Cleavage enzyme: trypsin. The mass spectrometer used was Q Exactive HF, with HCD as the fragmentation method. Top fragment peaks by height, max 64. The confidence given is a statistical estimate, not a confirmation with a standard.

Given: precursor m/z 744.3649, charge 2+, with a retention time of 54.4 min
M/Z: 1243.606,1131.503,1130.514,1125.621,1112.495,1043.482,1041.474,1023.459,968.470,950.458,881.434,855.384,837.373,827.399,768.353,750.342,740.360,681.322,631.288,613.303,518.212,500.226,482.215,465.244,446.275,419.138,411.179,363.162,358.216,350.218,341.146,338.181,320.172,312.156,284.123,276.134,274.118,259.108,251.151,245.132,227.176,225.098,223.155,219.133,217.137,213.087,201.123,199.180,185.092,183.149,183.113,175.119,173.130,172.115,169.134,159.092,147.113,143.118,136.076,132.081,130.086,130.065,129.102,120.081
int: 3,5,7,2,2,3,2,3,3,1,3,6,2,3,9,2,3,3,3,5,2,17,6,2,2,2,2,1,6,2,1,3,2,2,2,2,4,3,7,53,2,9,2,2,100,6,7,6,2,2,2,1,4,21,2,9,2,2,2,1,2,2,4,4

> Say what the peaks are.
276.13  y2 +WA
363.16  y3 +S
500.23  y4 +H
613.30  y5 +L
827.40  y7 +DV
1043.48  y9 +SE
1130.51  y10 +S
1243.61  y11 +I
245.13  b2 +ML
358.22  b3 +I
482.22  y4-H2O
1112.50  y10-H2O
217.14  a2
173.13  internal IS-CO
183.11  internal IS-H2O
199.18  internal LI-CO
201.12  internal IS
223.16  internal LH-CO
225.10  internal HS
227.18  internal LI
251.15  internal LH
274.12  internal SW
320.17  internal LHS-H2O
338.18  internal LHS
350.22  internal VLH
411.18  internal HSW
419.14  internal SSED
465.24  internal DVLH
159.09  immonium W

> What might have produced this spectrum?
MLISSEDVLHSWA (confident)

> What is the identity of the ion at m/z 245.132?
mz=245.132; ion=b2; description=the first 2 residues (ML), charge 1+

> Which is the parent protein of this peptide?
Cytochrome c oxidase subunit 2 (Mtco2, P00405), residues 152 to 164 (not unique: other genes encoding it, 1).